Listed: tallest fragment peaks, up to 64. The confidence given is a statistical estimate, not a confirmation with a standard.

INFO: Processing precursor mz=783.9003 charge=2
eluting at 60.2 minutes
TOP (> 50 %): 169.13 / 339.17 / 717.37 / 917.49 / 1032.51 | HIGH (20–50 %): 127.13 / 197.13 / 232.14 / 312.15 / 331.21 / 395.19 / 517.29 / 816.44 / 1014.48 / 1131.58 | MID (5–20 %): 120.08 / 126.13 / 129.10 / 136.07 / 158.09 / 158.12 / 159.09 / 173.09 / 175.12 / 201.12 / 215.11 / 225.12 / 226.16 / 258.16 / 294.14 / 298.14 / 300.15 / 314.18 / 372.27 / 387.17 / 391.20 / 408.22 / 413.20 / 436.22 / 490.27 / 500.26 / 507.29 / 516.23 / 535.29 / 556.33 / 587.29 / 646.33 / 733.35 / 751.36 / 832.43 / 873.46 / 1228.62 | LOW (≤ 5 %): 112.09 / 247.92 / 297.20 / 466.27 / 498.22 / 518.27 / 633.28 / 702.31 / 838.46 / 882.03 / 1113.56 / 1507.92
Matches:
1) (pyro)-QLNPVDTVAEWVGR	99%
Mods: cyclisation to pyroglutamate on the N-terminus; Formula: C70H107N19O22; Calculated monoisotopic mass: 1565.7838 Da; Share of listed intensity explained: 68%; Bonds covered: 12 of 13; Residues whose order the peaks leave open: Q1-L2
Peak assignments: 112.09 is immonium R-NH3, 158.09 is y1-NH3, 159.09 is immonium W, 175.12 is y1, 197.13 is a2, 201.12 is internal TV, 215.11 is y2-NH3, 225.12 is b2, 232.14 is y2, 300.15 is internal VAE, 312.15 is internal PVD, 314.18 is y3-NH3, 331.21 is y3, 339.17 is b3, 408.22 is a4, 413.20 is internal PVDT, 436.22 is b4, 500.26 is y4-NH3, 507.29 is a5, 517.29 is y4, 518.27 is b5-NH3, 535.29 is b5, 633.28 is b6-NH3, 646.33 is y5, 717.37 is y6, 733.35 is b7-H2O, 751.36 is b7, 816.44 is y7, 832.43 is b8-H2O, 917.49 is y8, 1032.51 is y9, 1113.56 is y10-H2O, 1131.58 is y10, 1228.62 is y11

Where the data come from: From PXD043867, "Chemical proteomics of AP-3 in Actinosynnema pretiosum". The sample originates from Actinosynnema pretiosum. Conditions of this sample: strain: ATCC 31280; material: mycelium cell lysate; genotype: wild type; extract: photoaffinity probe pull-down, streptavidin enrichment; tmt mix: dead-YNE control probe (126) and QG-YNE AP-3 probe (127). Protein cleavage by trypsin. Peptides were fragmented with HCD and the spectra were recorded on Orbitrap Fusion Lumos.